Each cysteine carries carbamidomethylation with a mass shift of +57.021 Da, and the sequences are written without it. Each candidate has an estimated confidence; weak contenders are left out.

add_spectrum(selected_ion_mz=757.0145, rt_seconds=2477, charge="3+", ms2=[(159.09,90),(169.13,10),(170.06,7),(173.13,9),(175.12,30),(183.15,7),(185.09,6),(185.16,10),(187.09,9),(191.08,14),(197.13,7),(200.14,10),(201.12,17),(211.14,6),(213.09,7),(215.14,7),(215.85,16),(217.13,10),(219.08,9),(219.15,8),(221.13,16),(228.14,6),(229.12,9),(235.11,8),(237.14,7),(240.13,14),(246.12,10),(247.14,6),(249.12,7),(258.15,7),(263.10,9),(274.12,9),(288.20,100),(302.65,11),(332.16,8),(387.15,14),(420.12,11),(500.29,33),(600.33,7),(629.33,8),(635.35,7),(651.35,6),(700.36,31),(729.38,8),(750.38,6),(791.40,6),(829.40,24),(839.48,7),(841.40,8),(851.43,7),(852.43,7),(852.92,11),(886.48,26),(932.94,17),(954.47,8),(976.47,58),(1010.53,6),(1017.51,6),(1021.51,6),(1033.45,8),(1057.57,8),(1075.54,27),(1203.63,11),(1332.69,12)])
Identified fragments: 175.12 y1, 288.20 y2, 500.29 y4, 629.33 y5, 700.36 y6, 829.40 y7, 976.47 y8, 1075.54 y9, 1203.63 y10, 1332.69 y11, 852.92 y15++, 932.94 y16++, 219.08 b2, 387.15 b3-H2O, 191.08 a2, 185.09 int(PD-CO), 201.12 int(DI-CO), 213.09 int(PD), 219.15 int(VF-CO), 229.12 int(DI), 240.13 int(EK-H2O), 246.12 int(SW-CO), 247.14 int(VF), 258.15 int(EK), 274.12 int(SW), 420.12 int(CGSD), 159.09 imm. W
Plausible peptides:
1. MSWCGSDIEKVFEAEPDLR [99%]
Mods: only the fixed ones; Precursor error: +1.1 ppm; Matched intensity: 65%; Bonds covered: 13 of 18; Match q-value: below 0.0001; Protein match: Alpha tocopherol transfer protein (EmuJ_000758000, A0A068Y5G0); Order not fixed by the main ion series: M1-S2, G5-I8, P16-D17

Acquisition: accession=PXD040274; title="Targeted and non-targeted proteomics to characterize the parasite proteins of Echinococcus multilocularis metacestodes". Derived from Echinococcus multilocularis. The sample: material: metacestode vesicle tissue; method: nanoLC C18, Q Exactive, data-dependent label-free. The proteins were cleaved with trypsin. The experiment used HCD for fragmentation.